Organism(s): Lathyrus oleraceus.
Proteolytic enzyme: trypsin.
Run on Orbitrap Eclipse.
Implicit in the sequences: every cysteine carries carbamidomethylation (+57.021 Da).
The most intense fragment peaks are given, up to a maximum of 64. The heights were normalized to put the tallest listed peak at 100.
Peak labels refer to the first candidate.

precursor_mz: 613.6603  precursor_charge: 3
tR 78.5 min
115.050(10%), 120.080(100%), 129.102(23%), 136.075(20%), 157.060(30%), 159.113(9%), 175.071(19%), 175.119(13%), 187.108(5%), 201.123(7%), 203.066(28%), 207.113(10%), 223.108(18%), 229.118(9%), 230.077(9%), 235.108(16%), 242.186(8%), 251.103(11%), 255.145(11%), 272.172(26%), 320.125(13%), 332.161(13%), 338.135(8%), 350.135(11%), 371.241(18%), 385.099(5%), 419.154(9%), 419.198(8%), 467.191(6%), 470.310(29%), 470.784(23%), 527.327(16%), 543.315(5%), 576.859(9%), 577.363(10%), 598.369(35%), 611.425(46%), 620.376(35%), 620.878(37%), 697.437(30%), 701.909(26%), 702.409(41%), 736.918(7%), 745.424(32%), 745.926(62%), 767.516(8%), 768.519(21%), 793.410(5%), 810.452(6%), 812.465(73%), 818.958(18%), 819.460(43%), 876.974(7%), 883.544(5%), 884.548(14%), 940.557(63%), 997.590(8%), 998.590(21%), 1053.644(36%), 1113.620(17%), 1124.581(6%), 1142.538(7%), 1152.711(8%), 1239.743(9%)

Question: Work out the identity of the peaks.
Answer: 175.119 (y(1)); 272.172 (y(2)); 371.241 (y(3)); 470.310 (y(4)); 598.369 (y(5)); 697.437 (y(6)); 812.465 (y(7)); 940.557 (y(8)); 470.784 (y(8)++); 1053.644 (y(9)); 527.327 (y(9)++); 1152.711 (y(10)); 576.859 (y(10)++); 1239.743 (y(11)); 620.376 (y(11)++); 701.909 (y(12)++); 745.424 (y(13)++); 818.958 (y(14)++); 203.066 (b(2)); 350.135 (b(3)); 1142.538 (b(10)); 255.145 (y(2)-NH3); 810.452 (y(14)-NH3++); 419.154 (b(4)-H2O); 175.071 (a(2)); 159.113 (SV-CO internal); 187.108 (SV internal); 207.113 (FS-CO internal); 223.108 (SY-CO internal); 235.108 (FS internal); 242.186 (IK internal); 251.103 (SY internal); 320.125 (SYS-H2O internal); 338.135 (SYS internal); 120.080 (Imm-F); 136.075 (Imm-Y); 577.363 (y(10)++ isotope); 620.878 (y(11)++ isotope); 702.409 (y(12)++ isotope)

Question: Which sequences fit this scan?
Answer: SDFSYSVIKDVQVVPR
Probability: 0.99

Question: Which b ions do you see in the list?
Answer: b2, b3 and b10.

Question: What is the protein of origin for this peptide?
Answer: YdbS-like PH domain-containing protein (KIW84_023603, A0A9D4YDE2, Pisum sativum), residues 136 to 151.

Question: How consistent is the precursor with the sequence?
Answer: The deviation from the calculated m/z of 613.6597 is +0.9 ppm.